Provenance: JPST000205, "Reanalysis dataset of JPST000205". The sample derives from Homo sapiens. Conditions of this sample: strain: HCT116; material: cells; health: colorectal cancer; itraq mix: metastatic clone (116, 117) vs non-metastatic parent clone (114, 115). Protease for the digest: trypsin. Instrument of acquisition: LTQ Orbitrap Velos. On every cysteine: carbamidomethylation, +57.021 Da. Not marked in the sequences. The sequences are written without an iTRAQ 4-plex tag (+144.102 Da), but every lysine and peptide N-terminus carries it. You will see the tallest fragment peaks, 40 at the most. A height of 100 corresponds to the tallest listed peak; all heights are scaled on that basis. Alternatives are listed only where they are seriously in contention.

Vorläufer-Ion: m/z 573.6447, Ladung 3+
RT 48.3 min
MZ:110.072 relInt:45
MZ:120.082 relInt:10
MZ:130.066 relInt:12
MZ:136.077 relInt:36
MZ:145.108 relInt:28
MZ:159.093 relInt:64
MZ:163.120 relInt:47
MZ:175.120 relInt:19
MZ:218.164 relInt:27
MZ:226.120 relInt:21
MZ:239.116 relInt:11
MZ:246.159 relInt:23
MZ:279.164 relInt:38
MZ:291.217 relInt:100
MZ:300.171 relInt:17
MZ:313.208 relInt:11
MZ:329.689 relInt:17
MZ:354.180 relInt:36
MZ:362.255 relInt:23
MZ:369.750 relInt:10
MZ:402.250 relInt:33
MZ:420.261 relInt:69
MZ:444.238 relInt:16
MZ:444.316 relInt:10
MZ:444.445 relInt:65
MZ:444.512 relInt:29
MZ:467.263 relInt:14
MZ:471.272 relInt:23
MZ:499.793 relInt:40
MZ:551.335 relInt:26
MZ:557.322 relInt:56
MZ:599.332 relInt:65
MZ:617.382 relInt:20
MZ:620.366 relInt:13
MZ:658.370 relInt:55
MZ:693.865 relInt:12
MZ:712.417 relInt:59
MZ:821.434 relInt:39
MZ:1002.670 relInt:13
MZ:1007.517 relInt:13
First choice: TPQQLWYTHEK (almost certain)
PTMs: only the fixed ones
Chemical formula: C74[13C]6H119N19[15N]2O21
Share of listed intensity explained: 70%
Backbone bonds with an ion: 9 of 10
Source protein: Nucleolar transcription factor 1 (UBTF, P17480)
Location: 201-211
Species: Homo sapiens
Stretches of unproven order: P2-Q3
Annotated peaks:
  291.217 y(1)
  420.261 y(2)
  557.322 y(3)
  279.164 y(3)^2
  658.370 y(4)
  329.689 y(4)^2
  821.434 y(5)
  1007.517 y(6)
  246.159 b(1)
  471.272 b(3)
  599.332 b(4)
  712.417 b(5)
  402.250 y(2)-18
  218.164 a(1)
  226.120 internal-PQ
  239.116 internal-TH
  300.171 internal-LW
  354.180 internal-PQQ
  467.263 internal-PQQL
  110.072 Imm-H
  136.077 Imm-Y
  159.093 Imm-W
  145.108 cleaved tag